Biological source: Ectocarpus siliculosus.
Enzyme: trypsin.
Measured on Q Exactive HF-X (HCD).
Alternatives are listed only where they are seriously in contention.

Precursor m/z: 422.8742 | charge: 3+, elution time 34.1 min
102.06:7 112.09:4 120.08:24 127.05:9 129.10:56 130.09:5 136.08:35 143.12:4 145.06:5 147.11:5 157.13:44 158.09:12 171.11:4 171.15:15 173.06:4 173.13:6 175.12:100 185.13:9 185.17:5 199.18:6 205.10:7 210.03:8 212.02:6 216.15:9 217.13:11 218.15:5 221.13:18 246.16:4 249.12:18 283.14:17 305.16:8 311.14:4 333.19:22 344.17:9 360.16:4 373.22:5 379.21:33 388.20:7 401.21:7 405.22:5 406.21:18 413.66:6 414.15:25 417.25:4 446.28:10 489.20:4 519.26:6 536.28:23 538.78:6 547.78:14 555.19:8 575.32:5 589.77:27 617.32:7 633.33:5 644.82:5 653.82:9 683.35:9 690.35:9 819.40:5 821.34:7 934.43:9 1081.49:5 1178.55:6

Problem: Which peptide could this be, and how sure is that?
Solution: {"GDSRFEELSAR": 0.99}

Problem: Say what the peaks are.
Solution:
102.06  immonium E
112.09  immonium R-NH3
120.08  immonium F
145.06  a2
158.09  y1-NH3
173.06  b2
175.12  y1
246.16  y2
333.19  y3
344.17  y6-NH3²⁺
446.28  y4
538.78  y9-H2O²⁺
547.78  y9²⁺
575.32  y5
821.34  b7
934.43  b8

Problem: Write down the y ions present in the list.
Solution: y1, y2, y3, y4, y5 and y9.